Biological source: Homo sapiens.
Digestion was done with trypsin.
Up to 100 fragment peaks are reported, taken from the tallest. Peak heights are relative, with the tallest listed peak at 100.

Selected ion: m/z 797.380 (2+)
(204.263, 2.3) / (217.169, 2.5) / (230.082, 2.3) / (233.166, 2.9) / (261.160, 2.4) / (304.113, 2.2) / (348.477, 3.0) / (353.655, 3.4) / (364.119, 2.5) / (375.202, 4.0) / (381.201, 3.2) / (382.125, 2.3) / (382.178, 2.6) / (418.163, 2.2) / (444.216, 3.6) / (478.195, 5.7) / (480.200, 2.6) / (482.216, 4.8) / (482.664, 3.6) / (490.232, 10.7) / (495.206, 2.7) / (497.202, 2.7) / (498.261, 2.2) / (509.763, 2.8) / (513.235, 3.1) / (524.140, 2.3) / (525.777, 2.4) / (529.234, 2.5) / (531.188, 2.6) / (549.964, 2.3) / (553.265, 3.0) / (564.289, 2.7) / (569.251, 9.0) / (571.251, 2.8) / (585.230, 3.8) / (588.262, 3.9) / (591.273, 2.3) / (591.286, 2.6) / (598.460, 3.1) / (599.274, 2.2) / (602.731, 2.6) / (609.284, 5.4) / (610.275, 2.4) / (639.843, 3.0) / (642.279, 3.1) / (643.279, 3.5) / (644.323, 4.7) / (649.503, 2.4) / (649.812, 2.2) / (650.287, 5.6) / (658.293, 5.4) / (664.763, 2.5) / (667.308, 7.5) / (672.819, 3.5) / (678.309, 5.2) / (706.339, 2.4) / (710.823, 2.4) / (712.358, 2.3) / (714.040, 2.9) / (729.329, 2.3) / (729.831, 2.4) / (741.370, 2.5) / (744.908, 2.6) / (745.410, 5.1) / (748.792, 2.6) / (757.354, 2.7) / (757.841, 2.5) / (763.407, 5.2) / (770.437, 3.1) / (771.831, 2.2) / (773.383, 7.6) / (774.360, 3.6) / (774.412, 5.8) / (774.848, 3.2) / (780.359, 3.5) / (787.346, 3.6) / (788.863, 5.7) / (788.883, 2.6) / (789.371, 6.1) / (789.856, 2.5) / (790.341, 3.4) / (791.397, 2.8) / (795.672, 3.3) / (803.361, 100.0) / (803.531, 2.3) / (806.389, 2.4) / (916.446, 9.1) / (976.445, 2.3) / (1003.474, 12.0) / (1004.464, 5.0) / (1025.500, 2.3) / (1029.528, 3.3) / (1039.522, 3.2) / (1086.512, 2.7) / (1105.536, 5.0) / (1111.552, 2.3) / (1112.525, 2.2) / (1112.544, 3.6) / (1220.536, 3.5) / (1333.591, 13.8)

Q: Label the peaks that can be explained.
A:
y3 +C[Carbamidomethyl]FR	482.22
y4 +S	569.25
y6 +PH	803.36
y7 +L	916.45
y8 +S	1003.47
y10^2 +DT	610.28
y11 +N	1333.59
y11^2	667.31
b2 +FL	261.16
b3 +N	375.20
b4 +D	490.23
b5 +T	591.27
b6 +S	678.31
b7 +L	791.40
b9 +PH	1025.50
b10 +S	1112.54
y9-H2O	1086.51
y11-H2O^2	658.29
b7-H2O	773.38
b7-NH3	774.36
a2	233.17
parent-NH3^2	788.86
int. DTS	304.11
parent-NH3^2 isotope	789.37

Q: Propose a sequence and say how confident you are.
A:
1. FLNDTSLPHSC[Carbamidomethyl]FR, probability 99%